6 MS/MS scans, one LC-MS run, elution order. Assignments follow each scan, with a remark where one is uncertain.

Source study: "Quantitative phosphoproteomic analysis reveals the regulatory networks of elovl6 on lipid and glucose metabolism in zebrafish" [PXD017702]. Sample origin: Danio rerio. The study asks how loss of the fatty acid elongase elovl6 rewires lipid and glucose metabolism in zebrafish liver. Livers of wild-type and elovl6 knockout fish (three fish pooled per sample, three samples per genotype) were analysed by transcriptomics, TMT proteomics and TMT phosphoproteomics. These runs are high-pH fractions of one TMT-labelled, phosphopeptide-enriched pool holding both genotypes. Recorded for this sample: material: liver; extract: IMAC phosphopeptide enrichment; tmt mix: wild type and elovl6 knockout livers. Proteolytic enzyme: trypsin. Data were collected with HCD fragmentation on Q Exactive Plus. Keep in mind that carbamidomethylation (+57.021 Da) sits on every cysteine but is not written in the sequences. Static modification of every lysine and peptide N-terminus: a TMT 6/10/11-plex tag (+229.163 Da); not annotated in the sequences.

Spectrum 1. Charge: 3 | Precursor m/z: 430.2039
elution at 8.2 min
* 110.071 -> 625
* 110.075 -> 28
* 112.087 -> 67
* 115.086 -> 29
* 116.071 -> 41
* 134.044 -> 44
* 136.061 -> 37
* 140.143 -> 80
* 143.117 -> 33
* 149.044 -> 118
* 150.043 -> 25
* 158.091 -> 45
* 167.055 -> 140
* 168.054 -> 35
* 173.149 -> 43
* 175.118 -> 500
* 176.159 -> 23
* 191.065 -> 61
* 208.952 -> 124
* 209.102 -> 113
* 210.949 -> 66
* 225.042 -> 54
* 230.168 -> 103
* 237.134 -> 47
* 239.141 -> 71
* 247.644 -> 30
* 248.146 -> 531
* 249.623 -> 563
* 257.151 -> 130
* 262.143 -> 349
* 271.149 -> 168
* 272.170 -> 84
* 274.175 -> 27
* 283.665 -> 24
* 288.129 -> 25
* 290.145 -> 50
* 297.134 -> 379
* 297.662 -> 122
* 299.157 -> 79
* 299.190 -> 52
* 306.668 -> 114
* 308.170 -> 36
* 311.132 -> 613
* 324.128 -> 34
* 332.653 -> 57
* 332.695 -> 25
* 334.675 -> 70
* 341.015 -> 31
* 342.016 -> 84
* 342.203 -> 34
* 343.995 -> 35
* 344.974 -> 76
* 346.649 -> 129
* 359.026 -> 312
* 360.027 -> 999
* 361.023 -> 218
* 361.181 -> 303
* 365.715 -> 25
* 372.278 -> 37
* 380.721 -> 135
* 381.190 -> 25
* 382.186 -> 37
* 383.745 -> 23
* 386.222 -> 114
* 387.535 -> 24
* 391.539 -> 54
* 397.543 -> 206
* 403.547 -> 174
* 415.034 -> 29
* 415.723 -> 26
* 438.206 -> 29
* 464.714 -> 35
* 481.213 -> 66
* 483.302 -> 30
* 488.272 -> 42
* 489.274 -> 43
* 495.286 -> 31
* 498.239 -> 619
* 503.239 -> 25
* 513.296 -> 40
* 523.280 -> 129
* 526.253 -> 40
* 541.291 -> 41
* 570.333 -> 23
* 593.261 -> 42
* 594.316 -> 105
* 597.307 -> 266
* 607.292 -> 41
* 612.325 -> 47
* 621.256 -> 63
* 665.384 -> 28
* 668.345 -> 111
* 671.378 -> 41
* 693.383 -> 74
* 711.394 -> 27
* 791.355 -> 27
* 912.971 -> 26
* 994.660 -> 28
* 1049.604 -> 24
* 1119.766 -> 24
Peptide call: S[+79.9663]SHAVHADR
Assignment confidence: 0.65
Alternatives: SS[+79.9663]HAVHADR (0.30)
The fragments leave the site open.
From protein: Protein CASC3 (casc3, Q1ECZ4)
Assignments, taking the likeliest candidate: 110.07 imm(H) | 112.09 imm(R-NH3) | 158.09 y(1)-NH3 | 175.12 y(1) | 209.10 int HA | 230.17 intact tag | 237.13 int VH | 249.62 y(4)++ | 262.14 b(3)-H3PO4++ | 290.15 y(2) | 297.66 b(4)-H3PO4++ | 299.16 y(5)++ | 308.17 int HAV | 311.13 b(3)++ | 324.13 int HAD | 334.68 y(6)++ | 346.65 b(4)++ | 361.18 y(3) | 386.22 b(2)-H3PO4 | 397.54 parent-H3PO4+++ | 415.72 b(6)-H3PO4++ | 438.21 y(8)-NH3++ | 464.71 b(6)++ | 481.21 y(4)-NH3 | 498.24 y(4) | 523.28 b(3)-H3PO4 | 593.26 a(3) | 594.32 b(4)-H3PO4 | 597.31 y(5) | 621.26 b(3) | 668.35 y(6) | 693.38 b(5)-H3PO4 | 791.36 b(5)

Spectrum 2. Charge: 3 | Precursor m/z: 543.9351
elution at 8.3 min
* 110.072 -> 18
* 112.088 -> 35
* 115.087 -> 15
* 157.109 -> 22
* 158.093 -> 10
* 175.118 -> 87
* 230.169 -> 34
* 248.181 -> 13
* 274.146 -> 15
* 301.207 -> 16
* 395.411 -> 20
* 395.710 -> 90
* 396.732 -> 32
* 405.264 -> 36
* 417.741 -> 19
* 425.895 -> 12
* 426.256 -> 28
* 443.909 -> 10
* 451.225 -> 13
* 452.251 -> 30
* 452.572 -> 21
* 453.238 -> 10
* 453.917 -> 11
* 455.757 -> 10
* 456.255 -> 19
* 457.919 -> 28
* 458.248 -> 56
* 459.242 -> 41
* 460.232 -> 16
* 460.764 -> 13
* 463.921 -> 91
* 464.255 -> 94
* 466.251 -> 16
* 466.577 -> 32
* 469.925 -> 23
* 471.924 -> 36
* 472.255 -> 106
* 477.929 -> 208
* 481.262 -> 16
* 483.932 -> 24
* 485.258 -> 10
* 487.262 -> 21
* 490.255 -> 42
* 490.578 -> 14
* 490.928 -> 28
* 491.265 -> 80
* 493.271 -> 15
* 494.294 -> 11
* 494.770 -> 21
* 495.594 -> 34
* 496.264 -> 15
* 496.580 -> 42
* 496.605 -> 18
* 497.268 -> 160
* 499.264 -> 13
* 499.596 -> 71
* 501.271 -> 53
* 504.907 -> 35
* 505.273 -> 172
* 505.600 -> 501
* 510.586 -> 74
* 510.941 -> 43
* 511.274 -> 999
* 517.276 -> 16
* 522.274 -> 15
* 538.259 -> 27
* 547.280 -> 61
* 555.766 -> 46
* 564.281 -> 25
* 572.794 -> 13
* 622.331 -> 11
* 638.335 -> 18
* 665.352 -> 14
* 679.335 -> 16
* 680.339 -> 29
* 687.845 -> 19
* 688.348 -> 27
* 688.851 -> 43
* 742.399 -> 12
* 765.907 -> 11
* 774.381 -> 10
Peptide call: ASS[+79.9663]RESRPSSTR
Assignment confidence: 0.60
Alternatives: AS[+79.9663]SRESRPSSTR (0.35)
The fragments leave the site open.
From protein: Nuclear receptor coactivator 5 isoform X1 (ncoa5, A0A8M2BDI8)
Assignments, taking the likeliest candidate: 112.09 imm(R-NH3) | 157.11 y(1)-H2O | 158.09 y(1)-NH3 | 175.12 y(1) | 230.17 intact tag | 274.15 y(5)++ | 301.21 b(1) | 395.71 y(7)++ | 451.23 y(8)-H2O++ | 460.23 y(8)++ | 493.27 b(7)-H3PO4++ | 511.27 parent-H3PO4+++ | 538.26 parent-NH3+++ | 547.28 y(5) | 572.79 y(10)-H3PO4++ | 742.40 b(5)-H3PO4

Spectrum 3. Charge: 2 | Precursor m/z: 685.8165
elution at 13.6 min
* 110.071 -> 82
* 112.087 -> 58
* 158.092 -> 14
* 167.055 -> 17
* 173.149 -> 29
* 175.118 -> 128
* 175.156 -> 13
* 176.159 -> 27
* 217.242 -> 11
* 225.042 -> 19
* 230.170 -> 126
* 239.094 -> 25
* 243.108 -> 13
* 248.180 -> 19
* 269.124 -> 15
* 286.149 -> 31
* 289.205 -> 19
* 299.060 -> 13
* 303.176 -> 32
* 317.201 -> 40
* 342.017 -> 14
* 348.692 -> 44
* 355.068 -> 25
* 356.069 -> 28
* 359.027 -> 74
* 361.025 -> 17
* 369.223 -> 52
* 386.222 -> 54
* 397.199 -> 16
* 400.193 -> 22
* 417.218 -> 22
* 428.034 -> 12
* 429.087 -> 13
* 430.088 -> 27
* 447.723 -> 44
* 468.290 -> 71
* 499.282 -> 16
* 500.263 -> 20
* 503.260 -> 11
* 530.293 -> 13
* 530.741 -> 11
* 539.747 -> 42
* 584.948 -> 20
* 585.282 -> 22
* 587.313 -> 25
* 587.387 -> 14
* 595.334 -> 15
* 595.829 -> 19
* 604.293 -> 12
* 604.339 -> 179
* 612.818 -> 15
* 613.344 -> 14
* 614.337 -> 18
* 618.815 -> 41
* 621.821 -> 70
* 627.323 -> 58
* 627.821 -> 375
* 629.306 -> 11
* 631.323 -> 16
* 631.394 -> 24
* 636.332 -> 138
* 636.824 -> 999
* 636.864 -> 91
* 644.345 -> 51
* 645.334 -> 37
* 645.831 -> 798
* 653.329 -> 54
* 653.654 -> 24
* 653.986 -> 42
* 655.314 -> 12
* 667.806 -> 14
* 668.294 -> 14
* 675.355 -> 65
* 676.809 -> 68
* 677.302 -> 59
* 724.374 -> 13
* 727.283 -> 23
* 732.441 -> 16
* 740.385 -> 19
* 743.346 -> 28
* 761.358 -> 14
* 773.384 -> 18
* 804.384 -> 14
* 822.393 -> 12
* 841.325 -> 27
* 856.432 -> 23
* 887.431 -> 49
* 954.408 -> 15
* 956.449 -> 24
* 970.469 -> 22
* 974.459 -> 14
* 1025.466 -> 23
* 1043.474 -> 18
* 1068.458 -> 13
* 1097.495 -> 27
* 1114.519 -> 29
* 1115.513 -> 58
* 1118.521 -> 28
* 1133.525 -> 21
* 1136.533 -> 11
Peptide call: SS[+79.9663]NENLNQR
Assignment confidence: 0.85
Alternatives: S[+79.9663]SNENLNQR (0.15)
The fragments leave the site open.
Intensity explained: 38% | From protein: Rho GTPase-activating protein 12b isoform X1 (arhgap12b, A0AC58GV37) | Residues the ladder does not order: none
Assignments, taking the likeliest candidate: 112.09 imm(R-NH3) | 158.09 y(1)-NH3 | 175.12 y(1) | 230.17 intact tag | 286.15 y(2)-NH3 | 289.21 a(1) | 303.18 y(2) | 317.20 b(1) | 386.22 b(2)-H3PO4 | 400.19 y(3)-NH3 | 417.22 y(3) | 500.26 b(3)-H3PO4 | 627.32 y(5)-NH3 | 629.31 b(4)-H3PO4 | 636.82 parent-H3PO4++ | 644.35 y(5) | 676.81 parent-H2O++ | 677.30 parent-NH3++ | 727.28 b(4) | 743.35 b(5)-H3PO4 | 773.38 y(6) | 841.33 b(5) | 856.43 b(6)-H3PO4 | 887.43 y(7) | 954.41 b(6) | 956.45 y(8)-H3PO4 | 970.47 b(7)-H3PO4 | 1068.46 b(7)

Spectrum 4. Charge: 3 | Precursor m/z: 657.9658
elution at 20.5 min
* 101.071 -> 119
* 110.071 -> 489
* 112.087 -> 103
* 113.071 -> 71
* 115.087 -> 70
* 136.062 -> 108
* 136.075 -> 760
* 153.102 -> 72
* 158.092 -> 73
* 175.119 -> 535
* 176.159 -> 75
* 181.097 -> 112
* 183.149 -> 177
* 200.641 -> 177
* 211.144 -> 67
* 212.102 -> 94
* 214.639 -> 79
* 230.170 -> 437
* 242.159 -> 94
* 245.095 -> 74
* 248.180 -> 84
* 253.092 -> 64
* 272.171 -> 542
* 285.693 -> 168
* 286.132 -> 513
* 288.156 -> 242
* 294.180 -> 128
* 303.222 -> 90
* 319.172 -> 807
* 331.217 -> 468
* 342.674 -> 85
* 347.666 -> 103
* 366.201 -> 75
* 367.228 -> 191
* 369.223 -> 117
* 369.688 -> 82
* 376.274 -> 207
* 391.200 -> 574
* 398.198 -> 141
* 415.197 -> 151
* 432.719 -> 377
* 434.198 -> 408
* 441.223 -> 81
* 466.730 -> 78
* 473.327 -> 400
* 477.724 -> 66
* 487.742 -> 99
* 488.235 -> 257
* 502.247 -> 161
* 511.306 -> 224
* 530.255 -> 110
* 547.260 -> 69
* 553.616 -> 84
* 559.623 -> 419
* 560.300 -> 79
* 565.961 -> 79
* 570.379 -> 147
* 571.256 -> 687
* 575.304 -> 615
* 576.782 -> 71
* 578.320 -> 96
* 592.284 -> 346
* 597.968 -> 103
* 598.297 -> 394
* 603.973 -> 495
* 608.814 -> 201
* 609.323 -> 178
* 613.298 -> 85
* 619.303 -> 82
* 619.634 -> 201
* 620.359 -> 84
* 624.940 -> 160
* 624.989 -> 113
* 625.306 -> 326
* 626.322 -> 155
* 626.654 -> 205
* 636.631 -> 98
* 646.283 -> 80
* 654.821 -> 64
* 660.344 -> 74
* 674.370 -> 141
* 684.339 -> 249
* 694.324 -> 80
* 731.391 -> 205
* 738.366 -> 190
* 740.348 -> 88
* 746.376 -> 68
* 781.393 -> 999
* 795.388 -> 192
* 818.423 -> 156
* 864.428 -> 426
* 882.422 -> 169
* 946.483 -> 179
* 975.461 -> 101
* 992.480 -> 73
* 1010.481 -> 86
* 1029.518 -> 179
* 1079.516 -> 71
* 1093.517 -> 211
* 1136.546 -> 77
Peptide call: TPM[+15.9949]YGSQT[+79.9663]PLHDGSR
Assignment confidence: 0.99
Intensity explained: 54% | From protein: Transcription elongation factor SPT5 (supt5h, Q9DDT5) | Residues the ladder does not order: P2-M3, G13-S14
Assignments: 101.07 imm(Q) | 110.07 imm(H) | 112.09 imm(R-NH3) | 136.08 imm(Y) | 158.09 y(1)-NH3 | 175.12 y(1) | 183.15 int PL-CO | 211.14 int PL | 230.17 intact tag | 245.10 int PM[+15.9949] | 253.09 int HD | 286.13 y(5)++ | 303.22 a(1) | 319.17 y(3) | 331.22 b(1) | 342.67 y(6)++ | 391.20 y(7)++ | 432.72 y(8)-H3PO4++ | 434.20 y(4) | 511.31 b(3)-CH4SO | 571.26 y(5) | 575.30 b(3) | 625.31 parent-H3PO4+++ | 636.63 parent-CH4SO+++ | 674.37 b(4)-CH4SO | 684.34 y(6) | 731.39 b(5)-CH4SO | 738.37 b(4) | 781.39 y(7) | 795.39 b(5) | 818.42 b(6)-CH4SO | 882.42 b(6) | 946.48 b(7)-CH4SO | 1010.48 b(7) | 1079.52 y(10)-H3PO4 | 1093.52 b(8)-H3PO4 | 1136.55 y(11)-H3PO4

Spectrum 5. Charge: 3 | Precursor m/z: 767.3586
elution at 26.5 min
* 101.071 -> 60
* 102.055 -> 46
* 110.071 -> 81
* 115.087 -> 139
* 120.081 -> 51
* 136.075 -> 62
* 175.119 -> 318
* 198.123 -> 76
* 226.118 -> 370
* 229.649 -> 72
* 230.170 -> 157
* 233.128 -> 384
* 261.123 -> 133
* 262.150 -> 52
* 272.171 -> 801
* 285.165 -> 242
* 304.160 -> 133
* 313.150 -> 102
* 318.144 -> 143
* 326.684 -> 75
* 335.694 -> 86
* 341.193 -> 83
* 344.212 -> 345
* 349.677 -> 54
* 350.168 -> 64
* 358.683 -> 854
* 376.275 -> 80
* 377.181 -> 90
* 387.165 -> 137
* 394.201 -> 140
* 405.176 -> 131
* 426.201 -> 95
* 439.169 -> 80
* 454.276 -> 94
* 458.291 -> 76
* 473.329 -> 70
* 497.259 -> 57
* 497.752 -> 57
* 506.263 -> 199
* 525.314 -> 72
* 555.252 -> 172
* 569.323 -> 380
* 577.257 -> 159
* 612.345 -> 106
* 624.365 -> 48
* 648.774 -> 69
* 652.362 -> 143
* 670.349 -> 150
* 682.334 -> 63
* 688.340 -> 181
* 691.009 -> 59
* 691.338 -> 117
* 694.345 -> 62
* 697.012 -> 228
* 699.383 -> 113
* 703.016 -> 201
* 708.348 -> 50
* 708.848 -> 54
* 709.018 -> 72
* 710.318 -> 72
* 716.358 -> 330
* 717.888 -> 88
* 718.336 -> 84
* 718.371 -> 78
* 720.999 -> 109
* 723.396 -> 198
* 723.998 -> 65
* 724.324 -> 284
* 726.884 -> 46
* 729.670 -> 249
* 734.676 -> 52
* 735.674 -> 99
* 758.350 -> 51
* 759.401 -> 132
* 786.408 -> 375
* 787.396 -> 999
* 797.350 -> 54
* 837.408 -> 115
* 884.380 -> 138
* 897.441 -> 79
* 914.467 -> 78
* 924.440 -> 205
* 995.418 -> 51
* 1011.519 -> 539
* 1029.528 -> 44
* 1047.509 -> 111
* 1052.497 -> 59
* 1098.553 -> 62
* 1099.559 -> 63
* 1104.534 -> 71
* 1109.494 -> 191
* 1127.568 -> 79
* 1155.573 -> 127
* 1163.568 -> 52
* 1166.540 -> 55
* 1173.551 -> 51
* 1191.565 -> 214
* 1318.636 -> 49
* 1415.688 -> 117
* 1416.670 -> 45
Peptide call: NPQM[+15.9949]APYGSPQSSSALS[+79.9663]PR
Assignment confidence: 0.99
Intensity explained: 60% | From protein: AT-rich interactive domain-containing protein 1A isoform X1 (arid1aa, A0A8M9PDQ2) | Residues the ladder does not order: P2-Q3, P6-Y7, P10-Q11, S14-L16
Assignments: 101.07 imm(Q) | 136.08 imm(Y) | 175.12 y(1) | 198.12 int PQ-CO | 226.12 int PQ | 230.17 intact tag | 233.13 int PY-CO | 261.12 int PY | 272.17 y(2) | 313.15 int SPQ | 318.14 int PYG | 341.19 y(3)-H3PO4 | 344.21 b(1) | 405.18 int PYGS | 439.17 y(3) | 454.28 y(4)-H3PO4 | 506.26 y(10)-H3PO4++ | 525.31 y(5)-H3PO4 | 555.25 y(10)++ | 569.32 b(3) | 612.35 y(6)-H3PO4 | 652.36 b(4)-CH4SO | 699.38 y(7)-H3PO4 | 708.35 y(14)-H3PO4++ | 708.85 y(14)-H3PO4++ 13C | 710.32 y(6) | 716.36 b(4) | 723.40 b(5)-CH4SO | 759.40 a(5) | 786.41 y(8)-H3PO4 | 787.40 b(5) | 797.35 y(7) | 884.38 y(8) | 914.47 y(9)-H3PO4 | 995.42 y(9)-NH3 | 1011.52 y(10)-H3PO4 | 1047.51 b(7) | 1098.55 y(11)-H3PO4 | 1099.56 y(11)-H3PO4 13C | 1104.53 b(8) | 1109.49 y(10) | 1127.57 b(9)-CH4SO | 1155.57 y(12)-H3PO4 | 1163.57 a(9) | 1173.55 b(9)-H2O | 1191.57 b(9) | 1318.64 y(13)-H3PO4 | 1415.69 y(14)-H3PO4 | 1416.67 b(11)

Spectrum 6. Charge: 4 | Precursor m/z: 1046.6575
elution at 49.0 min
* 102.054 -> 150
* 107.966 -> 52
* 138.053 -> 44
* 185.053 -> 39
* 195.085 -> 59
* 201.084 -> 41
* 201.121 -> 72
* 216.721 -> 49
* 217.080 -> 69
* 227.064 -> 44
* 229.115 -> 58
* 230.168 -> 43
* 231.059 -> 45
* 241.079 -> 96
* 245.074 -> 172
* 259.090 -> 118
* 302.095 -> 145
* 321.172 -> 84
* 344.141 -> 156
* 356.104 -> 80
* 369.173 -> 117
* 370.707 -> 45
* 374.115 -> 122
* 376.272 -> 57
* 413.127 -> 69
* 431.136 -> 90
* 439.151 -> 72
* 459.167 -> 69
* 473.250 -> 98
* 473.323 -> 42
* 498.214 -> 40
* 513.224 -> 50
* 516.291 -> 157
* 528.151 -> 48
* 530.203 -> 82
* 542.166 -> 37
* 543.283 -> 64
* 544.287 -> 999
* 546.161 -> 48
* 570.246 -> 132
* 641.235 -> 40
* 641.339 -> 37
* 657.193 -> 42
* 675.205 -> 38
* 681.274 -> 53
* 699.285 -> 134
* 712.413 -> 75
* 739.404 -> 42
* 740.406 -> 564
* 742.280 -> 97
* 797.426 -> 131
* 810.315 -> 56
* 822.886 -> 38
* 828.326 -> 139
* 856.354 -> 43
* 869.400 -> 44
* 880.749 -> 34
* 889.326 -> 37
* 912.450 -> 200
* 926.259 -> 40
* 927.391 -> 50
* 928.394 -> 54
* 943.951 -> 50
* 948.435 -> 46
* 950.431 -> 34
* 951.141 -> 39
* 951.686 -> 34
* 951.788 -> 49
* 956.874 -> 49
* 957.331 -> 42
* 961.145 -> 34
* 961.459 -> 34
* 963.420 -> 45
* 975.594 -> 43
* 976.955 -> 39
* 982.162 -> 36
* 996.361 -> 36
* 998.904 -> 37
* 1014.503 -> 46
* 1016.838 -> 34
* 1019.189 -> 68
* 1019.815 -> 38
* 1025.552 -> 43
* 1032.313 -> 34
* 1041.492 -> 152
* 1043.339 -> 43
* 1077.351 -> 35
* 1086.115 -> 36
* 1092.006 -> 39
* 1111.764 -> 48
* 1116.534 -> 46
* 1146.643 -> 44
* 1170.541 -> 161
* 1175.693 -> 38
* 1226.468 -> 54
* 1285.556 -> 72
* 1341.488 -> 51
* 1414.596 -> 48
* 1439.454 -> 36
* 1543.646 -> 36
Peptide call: EGGAPVGDEEDEEADDLDLDDAEEDDS[+79.9663]DVEEGHDEL
Assignment confidence: 0.99
Intensity explained: 68% | From protein: Protein disulfide-isomerase (p4hb, A0A0R4IPV5) | Residues the ladder does not order: E1-G3, A14-E24, D25-D28, H33-L36
Assignments: 102.05 imm(E) | 195.09 int GH | 201.08 int EA | 201.12 int DL-CO | 217.08 int DE-CO | 227.06 int DE-H2O | 229.12 int DL | 230.17 intact tag | 231.06 int DD | 241.08 int EE-H2O | 245.07 int DE | 259.09 int EE | 302.10 int GDE | 344.14 int DDL | 356.10 int DEE-H2O | 369.17 int PVGD | 374.12 int DEE | 431.14 int GDEE | 439.15 int EGHD | 459.17 int DDLD | 473.25 b(3) | 498.21 int PVGDE | 513.22 y(4) | 516.29 a(4) | 544.29 b(4) | 570.25 y(5) | 641.34 b(5) | 681.27 y(6)-H2O | 699.29 y(6) | 712.41 a(6) | 740.41 b(6) | 797.43 b(7) | 810.32 y(7)-H2O | 828.33 y(7) | 912.45 b(8) | 927.39 y(8) | 928.39 y(8) 13C | 1041.49 b(9) | 1170.54 b(10) | 1226.47 y(11)-H3PO4 | 1285.56 b(11) | 1341.49 y(12)-H3PO4 | 1414.60 b(12) | 1439.45 y(12) | 1543.65 b(13)